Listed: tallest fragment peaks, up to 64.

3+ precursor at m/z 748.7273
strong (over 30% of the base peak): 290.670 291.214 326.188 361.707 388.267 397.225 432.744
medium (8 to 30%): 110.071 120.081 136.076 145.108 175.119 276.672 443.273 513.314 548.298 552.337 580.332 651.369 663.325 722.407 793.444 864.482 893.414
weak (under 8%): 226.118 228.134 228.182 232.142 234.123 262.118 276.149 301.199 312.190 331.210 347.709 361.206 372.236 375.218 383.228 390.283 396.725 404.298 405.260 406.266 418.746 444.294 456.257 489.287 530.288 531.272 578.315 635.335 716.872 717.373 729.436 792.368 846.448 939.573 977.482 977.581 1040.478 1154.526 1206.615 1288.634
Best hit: (+144.10)-VQAHAAAALINFTEDC(+57.02)PK(+144.10) (confident, 99%)
Modifications: an iTRAQ 4-plex tag on the N-terminus, carbamidomethylation on C16 and an iTRAQ 4-plex tag on K18
Monoisotopic mass: 2243.1612 Da
Precursor error: -0.5 ppm
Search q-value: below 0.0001
Residues whose order the peaks leave open: V1-Q2
Peaks accounted for: 110.071 -> immonium H; 120.081 -> immonium F; 145.108 -> cleaved tag; 228.134 -> IN internal; 234.123 -> NF-CO internal; 262.118 -> NF internal; 290.670 -> b4^2; 291.214 -> y1; 326.188 -> b5^2; 361.707 -> b6^2; 372.236 -> b2; 388.267 -> y2; 397.225 -> b7^2; 432.744 -> b8^2; 443.273 -> b3; 489.287 -> b9^2; 530.288 -> y3-H2O; 531.272 -> y3-NH3; 548.298 -> y3; 552.337 -> a4; 580.332 -> b4; 651.369 -> b5; 663.325 -> y4; 722.407 -> b6; 792.368 -> y5; 793.444 -> b7; 864.482 -> b8; 893.414 -> y6; 977.482 -> b17^2; 1040.478 -> y7; 1154.526 -> y8

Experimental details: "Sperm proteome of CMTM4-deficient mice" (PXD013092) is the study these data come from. The origin of the sample is Mus musculus. Sample conditions: material: sperm; itraq mix: Cmtm4 knockout and wild type. The protease here was trypsin. Measurements were performed with Q Exactive as the instrument.